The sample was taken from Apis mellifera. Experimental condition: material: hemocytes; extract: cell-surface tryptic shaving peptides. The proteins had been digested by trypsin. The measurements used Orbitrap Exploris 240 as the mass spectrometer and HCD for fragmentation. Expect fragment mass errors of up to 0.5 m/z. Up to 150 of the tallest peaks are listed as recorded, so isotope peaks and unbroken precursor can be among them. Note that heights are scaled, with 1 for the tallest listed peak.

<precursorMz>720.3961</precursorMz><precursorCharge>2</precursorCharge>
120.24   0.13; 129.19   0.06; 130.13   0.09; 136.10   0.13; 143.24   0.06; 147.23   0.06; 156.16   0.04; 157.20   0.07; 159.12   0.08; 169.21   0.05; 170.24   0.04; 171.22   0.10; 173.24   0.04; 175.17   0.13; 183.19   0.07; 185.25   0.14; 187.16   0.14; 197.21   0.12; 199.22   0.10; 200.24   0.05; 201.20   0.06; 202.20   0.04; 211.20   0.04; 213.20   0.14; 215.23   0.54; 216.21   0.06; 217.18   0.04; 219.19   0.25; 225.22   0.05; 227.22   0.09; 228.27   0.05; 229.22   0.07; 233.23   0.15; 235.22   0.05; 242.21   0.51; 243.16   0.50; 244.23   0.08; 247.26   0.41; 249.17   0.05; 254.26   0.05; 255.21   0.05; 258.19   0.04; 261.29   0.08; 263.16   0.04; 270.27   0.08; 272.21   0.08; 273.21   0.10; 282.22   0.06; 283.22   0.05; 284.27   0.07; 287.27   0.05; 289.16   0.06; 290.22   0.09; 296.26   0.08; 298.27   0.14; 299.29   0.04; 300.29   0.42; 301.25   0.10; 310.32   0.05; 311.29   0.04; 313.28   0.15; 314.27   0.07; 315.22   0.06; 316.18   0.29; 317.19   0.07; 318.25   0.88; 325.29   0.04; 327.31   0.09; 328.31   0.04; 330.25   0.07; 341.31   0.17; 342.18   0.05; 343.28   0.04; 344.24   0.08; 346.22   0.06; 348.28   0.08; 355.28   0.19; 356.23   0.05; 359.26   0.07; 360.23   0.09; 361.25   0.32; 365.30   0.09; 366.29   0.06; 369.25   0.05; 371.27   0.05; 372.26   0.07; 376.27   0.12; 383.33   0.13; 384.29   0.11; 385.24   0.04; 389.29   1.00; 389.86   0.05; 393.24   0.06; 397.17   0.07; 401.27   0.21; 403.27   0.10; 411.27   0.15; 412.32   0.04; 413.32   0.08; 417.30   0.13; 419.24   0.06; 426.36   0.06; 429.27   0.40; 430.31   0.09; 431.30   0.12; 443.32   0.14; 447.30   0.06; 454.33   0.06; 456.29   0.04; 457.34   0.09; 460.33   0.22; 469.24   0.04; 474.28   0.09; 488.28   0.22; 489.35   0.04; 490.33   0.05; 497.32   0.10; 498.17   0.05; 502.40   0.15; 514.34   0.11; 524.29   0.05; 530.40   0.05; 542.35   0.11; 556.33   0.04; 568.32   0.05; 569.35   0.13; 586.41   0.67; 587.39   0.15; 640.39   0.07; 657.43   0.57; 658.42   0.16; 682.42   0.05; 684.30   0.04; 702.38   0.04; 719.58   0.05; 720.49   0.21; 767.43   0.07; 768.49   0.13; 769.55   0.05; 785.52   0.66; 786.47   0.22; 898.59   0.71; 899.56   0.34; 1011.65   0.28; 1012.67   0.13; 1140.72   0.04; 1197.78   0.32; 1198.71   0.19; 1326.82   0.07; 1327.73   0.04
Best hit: IEGEILQAPISNR (0.99)
Chemical formula: C62H106N18O21
Calculated monoisotopic mass: 1438.7780 Da
Share of listed intensity explained: 39%
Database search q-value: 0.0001
Annotation:
m/z 157.20: y1-H2O
m/z 175.17: y1
m/z 215.23: a2
m/z 225.22: b2-H2O
m/z 272.21: a3 or y2-NH3
m/z 282.22: b3-H2O
m/z 289.16: y2
m/z 300.29: b3
m/z 359.26: y3-NH3
m/z 376.27: y3
m/z 401.27: a4
m/z 411.27: b4-H2O
m/z 412.32: b4-H2O isotope
m/z 429.27: b4
m/z 430.31: b4 isotope
m/z 489.35: y4
m/z 514.34: a5
m/z 524.29: b5-H2O
m/z 542.35: b5
m/z 569.35: y5-NH3
m/z 586.41: y5
m/z 587.39: y5 isotope
m/z 640.39: y6-NH3
m/z 657.43: y6
m/z 658.42: y6 isotope
m/z 767.43: y7-H2O
m/z 768.49: y7-NH3
m/z 769.55: y7-NH3 isotope
m/z 785.52: y7
m/z 786.47: y7 isotope
m/z 898.59: y8
m/z 899.56: y8 isotope
m/z 1011.65: y9
m/z 1012.67: y9 isotope
m/z 1140.72: y10
m/z 1197.78: y11
m/z 1198.71: y11 isotope
m/z 1326.82: y12
m/z 1327.73: y12 isotope